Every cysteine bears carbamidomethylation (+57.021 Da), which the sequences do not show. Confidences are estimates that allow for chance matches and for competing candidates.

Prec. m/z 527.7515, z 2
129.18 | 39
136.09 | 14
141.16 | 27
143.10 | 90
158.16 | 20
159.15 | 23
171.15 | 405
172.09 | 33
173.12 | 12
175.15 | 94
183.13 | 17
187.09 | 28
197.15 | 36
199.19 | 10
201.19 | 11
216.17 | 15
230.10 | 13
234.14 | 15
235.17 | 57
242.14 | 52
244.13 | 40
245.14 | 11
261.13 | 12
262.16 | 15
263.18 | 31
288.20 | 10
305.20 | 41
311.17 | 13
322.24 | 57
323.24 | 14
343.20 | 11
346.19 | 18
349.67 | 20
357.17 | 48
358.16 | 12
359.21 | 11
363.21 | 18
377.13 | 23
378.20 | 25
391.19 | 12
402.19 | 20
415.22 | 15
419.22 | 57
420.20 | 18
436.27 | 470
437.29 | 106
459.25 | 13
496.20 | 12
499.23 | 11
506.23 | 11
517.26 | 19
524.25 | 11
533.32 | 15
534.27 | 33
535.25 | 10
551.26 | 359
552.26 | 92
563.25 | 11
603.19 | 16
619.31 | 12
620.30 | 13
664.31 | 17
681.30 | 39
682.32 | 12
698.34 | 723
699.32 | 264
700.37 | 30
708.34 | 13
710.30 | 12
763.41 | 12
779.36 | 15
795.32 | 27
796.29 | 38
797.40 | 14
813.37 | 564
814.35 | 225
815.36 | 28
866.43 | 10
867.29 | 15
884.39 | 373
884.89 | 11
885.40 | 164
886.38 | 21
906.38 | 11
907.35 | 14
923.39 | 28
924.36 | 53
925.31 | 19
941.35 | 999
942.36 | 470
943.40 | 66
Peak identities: 941.35 is y8 | 698.34 is y5 | 813.37 is y6 | 436.27 is y3 | 942.36 is y8 M+1 | 171.15 is b2 | 884.39 is y7 | 551.26 is y4 | 699.32 is y5 M+1 | 814.35 is y6 M+1 | 437.29 is y3 M+1 | 175.15 is y1 | 552.26 is y4 M+1 | 143.10 is a2 | 419.22 is y3-NH3 | 322.24 is y2 | 924.36 is y8-NH3 | 242.14 is b3 | 357.17 is b4 | 305.20 is y2-NH3 | 681.30 is y5-NH3 | 796.29 is y6-NH3 | 534.27 is y4-NH3 | 923.39 is y8-H2O | 795.32 is y6-H2O | 158.16 is y1-NH3 | 925.31 is y8-NH3 M+1 | 420.20 is y3-NH3 M+1 | 797.40 is y6-NH3 M+1 | 358.16 is b4 M+1 | 682.32 is y5-NH3 M+1 | 535.25 is y4-NH3 M+1
Best hit: LGADFDNFR
Probability: 0.99
Modified residues: none | Matched intensity: 82% | Bond coverage: 8 of 8 | Protein match: Protein GrpE (grpE, Q114R5) | Species: Trichodesmium erythraeum | Measured neutral mass: 1053.488 Da

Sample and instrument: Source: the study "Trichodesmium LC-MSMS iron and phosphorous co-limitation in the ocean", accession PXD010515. Species: Trichodesmium erythraeum IMS101. The sample: strain: IMS101. Proteins were digested with trypsin. Measurements were performed with Orbitrap Fusion as the instrument. MS2 resolution: low (0.5 m/z tolerance).